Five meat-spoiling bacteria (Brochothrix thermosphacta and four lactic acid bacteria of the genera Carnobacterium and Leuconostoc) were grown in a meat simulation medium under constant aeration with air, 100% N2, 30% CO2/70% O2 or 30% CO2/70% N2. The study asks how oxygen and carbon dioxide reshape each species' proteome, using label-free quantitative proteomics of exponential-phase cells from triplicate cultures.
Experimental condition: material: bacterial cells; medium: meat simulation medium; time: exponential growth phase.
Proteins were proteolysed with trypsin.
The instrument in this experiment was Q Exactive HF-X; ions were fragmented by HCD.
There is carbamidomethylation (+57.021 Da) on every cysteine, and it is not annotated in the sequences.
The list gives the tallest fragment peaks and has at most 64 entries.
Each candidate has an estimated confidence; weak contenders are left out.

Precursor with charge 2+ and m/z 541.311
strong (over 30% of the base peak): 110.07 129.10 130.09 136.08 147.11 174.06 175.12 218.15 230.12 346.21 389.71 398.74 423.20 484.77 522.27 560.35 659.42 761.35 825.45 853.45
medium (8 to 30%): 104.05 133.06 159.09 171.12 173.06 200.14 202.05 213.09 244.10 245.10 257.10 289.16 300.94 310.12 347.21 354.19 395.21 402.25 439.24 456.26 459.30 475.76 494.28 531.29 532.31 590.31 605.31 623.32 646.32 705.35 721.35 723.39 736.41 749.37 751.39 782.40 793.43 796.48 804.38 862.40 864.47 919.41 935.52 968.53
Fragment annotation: 110.07 H immonium | 129.10 y1-18 | 130.09 y1-17 | 147.11 y1 | 171.12 b2 | 173.06 int(GD) | 200.14 y2-18 | 218.15 y2 | 310.12 int(GDH) | 346.21 y4 | 395.21 a4 | 398.74 y8(2+) | 423.20 b4 | 456.26 y9(2+) | 459.30 y5 | 475.76 y10-18(2+) | 484.77 y10(2+) | 494.28 a5 | 522.27 b5 | 532.31 precursor-18(2+) | 560.35 y6 | 605.31 b6-18 | 623.32 b6 | 659.42 y7 | 736.41 b7 | 793.43 b8 | 796.48 y8 | 864.47 b9 | 968.53 y10
Best hit: IGDHVTIGAAK
Estimated confidence: 0.99
PTMs: none
Calculated monoisotopic mass: 1080.5928 Da
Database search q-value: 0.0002
From protein: ATP-dependent Clp protease ATP-binding subunit (RAK27_12115, A0AAW9JXQ5)
Location: 798-808
Taxon: Carnobacterium maltaromaticum
Measured neutral mass: 1080.607 Da